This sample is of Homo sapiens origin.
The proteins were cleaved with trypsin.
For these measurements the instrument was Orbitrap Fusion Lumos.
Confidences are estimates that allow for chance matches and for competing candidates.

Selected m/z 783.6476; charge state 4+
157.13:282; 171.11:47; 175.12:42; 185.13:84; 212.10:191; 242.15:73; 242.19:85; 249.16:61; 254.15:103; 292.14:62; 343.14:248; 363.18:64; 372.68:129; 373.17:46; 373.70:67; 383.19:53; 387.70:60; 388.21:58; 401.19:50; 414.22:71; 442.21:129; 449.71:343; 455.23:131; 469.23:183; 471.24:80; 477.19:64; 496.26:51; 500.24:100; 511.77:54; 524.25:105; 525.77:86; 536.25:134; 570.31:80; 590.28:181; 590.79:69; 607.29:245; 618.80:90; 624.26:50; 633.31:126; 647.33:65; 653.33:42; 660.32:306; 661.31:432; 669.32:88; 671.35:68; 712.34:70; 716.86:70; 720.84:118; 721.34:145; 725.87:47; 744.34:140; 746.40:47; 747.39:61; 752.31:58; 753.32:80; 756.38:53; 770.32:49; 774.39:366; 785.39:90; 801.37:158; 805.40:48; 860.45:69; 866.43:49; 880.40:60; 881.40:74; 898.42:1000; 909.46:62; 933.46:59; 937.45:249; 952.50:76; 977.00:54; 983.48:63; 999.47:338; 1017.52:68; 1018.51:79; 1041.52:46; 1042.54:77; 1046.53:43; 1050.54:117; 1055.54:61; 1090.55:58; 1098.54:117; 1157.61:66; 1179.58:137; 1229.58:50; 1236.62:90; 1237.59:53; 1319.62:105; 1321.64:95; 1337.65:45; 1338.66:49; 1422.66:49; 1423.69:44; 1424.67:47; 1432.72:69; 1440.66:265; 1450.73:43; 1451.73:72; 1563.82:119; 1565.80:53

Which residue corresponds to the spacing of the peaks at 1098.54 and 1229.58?
Gap: 131.04 | Match: methionine (M) | Residue mass: 131.04

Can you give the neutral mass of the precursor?
The value is 3130.561 Da, the product of (m/z − 1.00728) and 4.

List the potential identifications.
ALSDHHIYLEGTLLKPNMVTPGHAC(+57.02)TQK
Confidence: very high, 99%
Alternative assignments: -

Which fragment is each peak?
157.13 a2; 185.13 b2; 212.10 int(PN); 242.19 int(LK); 254.15 b3-H2O; 292.14 int(PGH); 343.14 int(PNM); 363.18 int(PGHA); 372.68 y6^2; 387.70 b7^2; 401.19 y7^2; 414.22 int(HIY); 442.21 int(PNMV); 449.71 y8^2; 469.23 b8^2; 471.24 int(KPNM); 477.19 int(SDHH); 500.24 y9^2; 524.25 b5; 525.77 b9^2; 536.25 y4; 607.29 y5; 618.80 b11^2; 624.26 int(PGHAC(+57.02)T); 633.31 a6; 660.32 b12-H2O^2; 661.31 b6; 669.32 b12^2; 716.86 b13-H2O^2; 720.84 y13^2; 721.34 y13^2 isotope; 725.87 b13^2; 744.34 y6; 746.40 a7; 756.38 b7-H2O; 774.39 b7; 801.37 y7; 880.40 y8-H2O; 881.40 y8-NH3; 898.42 y8; 937.45 b8; 977.00 y18^2; 999.47 y9; 1017.52 b18^2; 1041.52 y19^2; 1050.54 b9; 1098.54 y10; 1157.61 b21-NH3^2; 1179.58 b10; 1229.58 y11; 1319.62 b12-H2O; 1337.65 b12; 1338.66 b12 isotope; 1422.66 y13-H2O; 1432.72 b13-H2O; 1440.66 y13; 1450.73 b13; 1451.73 b13 isotope; 1563.82 b14

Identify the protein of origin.
Fructose-bisphosphate aldolase A (ALDOA, P04075), residues 216 to 243.

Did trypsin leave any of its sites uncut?
Zero.